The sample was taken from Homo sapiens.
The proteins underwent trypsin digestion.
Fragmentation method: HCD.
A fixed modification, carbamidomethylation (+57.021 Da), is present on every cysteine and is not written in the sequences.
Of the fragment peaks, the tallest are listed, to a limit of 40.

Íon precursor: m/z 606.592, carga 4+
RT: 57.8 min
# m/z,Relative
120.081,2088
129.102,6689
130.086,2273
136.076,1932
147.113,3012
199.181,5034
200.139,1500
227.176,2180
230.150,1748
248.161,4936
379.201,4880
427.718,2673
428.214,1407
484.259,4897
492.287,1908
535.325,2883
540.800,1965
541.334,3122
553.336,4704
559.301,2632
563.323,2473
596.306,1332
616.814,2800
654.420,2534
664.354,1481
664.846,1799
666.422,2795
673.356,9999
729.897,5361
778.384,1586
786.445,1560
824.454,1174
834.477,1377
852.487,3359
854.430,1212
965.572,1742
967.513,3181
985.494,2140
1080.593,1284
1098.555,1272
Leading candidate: [-17.0265]-QSLKLLGELILDRHNFAIMTK [very strong, 99%]
Backbone bonds with an ion: 12 of 20
Taxon: Homo sapiens
Residues the ladder does not order: Q1-L5, G7-E8, R13-F16
Peak labels:
147.113 y1
248.161 y2
379.201 y3
492.287 y4
563.323 y5
559.301 y9++
616.814 y10++
673.356 y11++
729.897 y12++
786.445 y13++
553.336 b5
666.422 b6
852.487 b8
965.572 b9
129.102 y1-H2O
130.086 y1-NH3
230.150 y2-H2O
664.354 y11-H2O++
664.846 y11-NH3++
535.325 b5-H2O
834.477 b8-H2O
199.181 int LL-CO
227.176 int LL
120.081 immonium F